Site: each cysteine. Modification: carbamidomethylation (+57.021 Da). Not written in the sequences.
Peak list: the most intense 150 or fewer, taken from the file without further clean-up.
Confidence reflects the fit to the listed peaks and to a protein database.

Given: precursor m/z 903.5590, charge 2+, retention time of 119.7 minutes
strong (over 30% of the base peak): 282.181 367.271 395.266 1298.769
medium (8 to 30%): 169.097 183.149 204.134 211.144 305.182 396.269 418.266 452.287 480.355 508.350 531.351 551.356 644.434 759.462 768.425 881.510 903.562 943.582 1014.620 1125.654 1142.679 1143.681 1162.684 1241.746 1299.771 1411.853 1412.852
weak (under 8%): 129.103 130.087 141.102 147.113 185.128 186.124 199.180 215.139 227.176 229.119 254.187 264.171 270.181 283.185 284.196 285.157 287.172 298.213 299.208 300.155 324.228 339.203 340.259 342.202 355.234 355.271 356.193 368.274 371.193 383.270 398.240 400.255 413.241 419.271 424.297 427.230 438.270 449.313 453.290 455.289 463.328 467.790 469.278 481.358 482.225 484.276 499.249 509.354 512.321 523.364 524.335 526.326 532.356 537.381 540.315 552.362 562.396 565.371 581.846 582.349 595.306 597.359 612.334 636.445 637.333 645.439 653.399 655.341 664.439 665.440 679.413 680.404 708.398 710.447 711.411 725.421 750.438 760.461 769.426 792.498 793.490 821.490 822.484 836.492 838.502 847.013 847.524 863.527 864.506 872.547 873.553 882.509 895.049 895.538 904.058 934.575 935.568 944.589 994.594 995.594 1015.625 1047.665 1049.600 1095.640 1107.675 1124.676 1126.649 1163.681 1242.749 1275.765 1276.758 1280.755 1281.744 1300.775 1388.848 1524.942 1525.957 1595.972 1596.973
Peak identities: y1 147.113, y2 204.134, y3 305.182, y4 418.266, y5 531.351, y6 644.434, y7 759.462, y8 872.547, y9 943.582, y10 1014.620, y11 1142.679, y12 1241.746, y13 1298.769, y14 1411.853, y15 1524.942, y16 1595.972, y17++ 847.013, b2 211.144, b3 282.181, b4 395.266, b5 508.350, b6 565.371, b7 664.439, b8 792.498, b9 863.527, b10 934.575, b11 1047.665, b12 1162.684, b13 1275.765, b14 1388.848, y1-H2O 129.103, y1-NH3 130.087, y2-H2O 186.124, y3-H2O 287.172, y4-H2O 400.255, y11-H2O 1124.676, y11-NH3 1125.654, y13-H2O 1280.755, y17-NH3++ 838.502, b3-H2O 264.171, a2 183.149, a3 254.187, a4 367.271, a5 480.355, a7 636.445, p-NH3++ 895.049, p++ 903.562, internal-PA-CO 141.102, internal-PA 169.097, internal-AL 185.128, internal-LI-CO 199.180, internal-LT 215.139, internal-LI 227.176, internal-LD 229.119, internal-IGV 270.181, internal-LIG 284.196, internal-GVQ 285.157, internal-ALI 298.213, internal-ALD 300.155, internal-LIL 340.259, internal-LDL 342.202, internal-ALIG 355.234, internal-GVQA 356.193, internal-AALD 371.193, internal-IGVQ 398.240, internal-ALDL 413.241, internal-PALIG 452.287, internal-LDLI 455.289, internal-PALIGV 551.356, b3 M+1 283.185, a4 M+1 368.274, b4 M+1 396.269, y4 M+1 419.271, internal-PALIG M+1 453.290, a5 M+1 481.358, b5 M+1 509.354, y5 M+1 532.356, internal-PALIGV M+1 552.362, y6 M+1 645.439, b7 M+1 665.440, y7 M+1 760.461, y8 M+1 873.553, p++ M+1 904.058, y9 M+1 944.589, y10 M+1 1015.625, y11-NH3 M+1 1126.649, y11 M+1 1143.681, b12 M+1 1163.681, y12 M+1 1242.749, b13 M+1 1276.758, y13 M+1 1299.771, y13 M+2 1300.775, y14 M+1 1412.852, y15 M+1 1525.957, y16 M+1 1596.973
Proposed sequence: LPALIGVQAALDLILTGK (very strong)
Theoretical neutral mass: 1805.1026 Da; Precursor error: +0.5 ppm; Share of listed intensity explained: 85%; Bond coverage: 17 of 17; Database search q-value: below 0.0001; Source protein: enoyl-CoA hydratase (fadJ, Q1D1F2); Residues: 161-178; Species: Myxococcus xanthus; Order taken from the database: none

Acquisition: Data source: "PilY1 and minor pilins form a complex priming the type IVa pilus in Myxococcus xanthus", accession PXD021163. The sample material stems from Myxococcus xanthus DK 1622. The protease used was trypsin. Recorded on Q Exactive.